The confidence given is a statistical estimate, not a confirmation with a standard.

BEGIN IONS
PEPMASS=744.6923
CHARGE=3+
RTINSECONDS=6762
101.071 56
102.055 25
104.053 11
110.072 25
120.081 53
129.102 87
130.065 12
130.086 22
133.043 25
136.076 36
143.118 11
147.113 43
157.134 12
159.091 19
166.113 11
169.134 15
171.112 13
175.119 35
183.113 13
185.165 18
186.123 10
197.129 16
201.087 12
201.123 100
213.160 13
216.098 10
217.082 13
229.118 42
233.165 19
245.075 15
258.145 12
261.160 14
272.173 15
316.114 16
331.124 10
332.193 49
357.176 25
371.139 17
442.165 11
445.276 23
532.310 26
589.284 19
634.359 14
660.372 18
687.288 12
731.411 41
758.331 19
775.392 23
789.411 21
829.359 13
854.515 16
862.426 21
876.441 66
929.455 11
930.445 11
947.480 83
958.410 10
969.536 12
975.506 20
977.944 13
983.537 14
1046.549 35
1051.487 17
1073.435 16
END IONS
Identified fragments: 147.113 [y1]; 332.193 [y3]; 445.276 [y4]; 532.310 [y5]; 660.372 [y6]; 789.411 [y7]; 876.441 [y8]; 947.480 [y9]; 1046.549 [y10]; 229.118 [b2]; 357.176 [b3]; 687.288 [b7]; 758.331 [b8]; 958.410 [b10]; 1073.435 [b11]; 129.102 [y1-H2O]; 130.086 [y1-NH3]; 258.145 [y2-NH3]; 930.445 [y9-NH3]; 201.123 [a2]; 143.118 [int(VA-CO)]; 171.112 [int(VA)]; 185.165 [int(IV-CO)]; 201.087 [int(AE)]; 213.160 [int(IV)]; 216.098 [int(QS)]; 217.082 [int(SE)]; 245.075 [int(ED)]; 316.114 [int(AED)]; 331.124 [int(QSD)]; 101.071 [imm. Q]; 102.055 [imm. E]
Candidates:
1. DLQSDGAAAEDIVASEQSLGQK (0.99)
Mods: none
Monoisotopic mass: 2231.0553 Da
Intensity explained: 61%
Bond coverage: 15 of 21
Source protein: DNA replication licensing factor MCM4 (MCM4, P33991)
Species: Homo sapiens
Precursor neutral mass: 2231.055 Da
Order taken from the database: D1-L2, S4-A7, A9-E10, G20-Q21

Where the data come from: Organism of origin: Homo sapiens. Experimental condition: strain: primary erythroid progenitor (CFU-E) cells; material: whole cell lysate; clinical group: healthy donor; treatment: unstimulated, growth factor deprived; method: label-free LC-MS/MS, Q Exactive. How were the ions fragmented? By HCD.